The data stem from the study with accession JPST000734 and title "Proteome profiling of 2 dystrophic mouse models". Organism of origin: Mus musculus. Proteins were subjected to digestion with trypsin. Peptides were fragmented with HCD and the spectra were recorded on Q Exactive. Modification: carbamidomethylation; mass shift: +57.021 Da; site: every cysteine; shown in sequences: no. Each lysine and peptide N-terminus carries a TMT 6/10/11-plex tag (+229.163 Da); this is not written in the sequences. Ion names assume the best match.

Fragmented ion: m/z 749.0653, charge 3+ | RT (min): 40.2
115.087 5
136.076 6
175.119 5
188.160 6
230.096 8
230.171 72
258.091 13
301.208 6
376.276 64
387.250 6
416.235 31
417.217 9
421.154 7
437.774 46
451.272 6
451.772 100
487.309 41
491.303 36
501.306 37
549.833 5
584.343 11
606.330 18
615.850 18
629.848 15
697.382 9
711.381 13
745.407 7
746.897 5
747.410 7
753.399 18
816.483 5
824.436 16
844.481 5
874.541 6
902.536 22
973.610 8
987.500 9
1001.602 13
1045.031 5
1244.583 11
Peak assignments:
- 136.076: Y immonium
- 230.096: int(PC-CO)
- 230.171: whole tag
- 258.091: int(PC)
- 301.208: b1
- 376.276: y1
- 387.250: b3++
- 416.235: b2
- 421.154: int(PCY)
- 451.772: b4++
- 487.309: int(KE)
- 491.303: y2
- 501.306: b5++
- 549.833: b6++
- 606.330: y3
- 629.848: b7++
- 711.381: b8++
- 746.897: b9++
- 753.399: y4
- 824.436: y5
- 874.541: a4
- 902.536: b4
- 973.610: a5
- 987.500: y6
- 1001.602: b5
- 1244.583: y8
Best hit: ADKEVPCYAFDDK
P(correct): 0.99
Other contenders: n/a
Theoretical neutral mass: 2244.1705 Da; Neutral mass: 2244.174 Da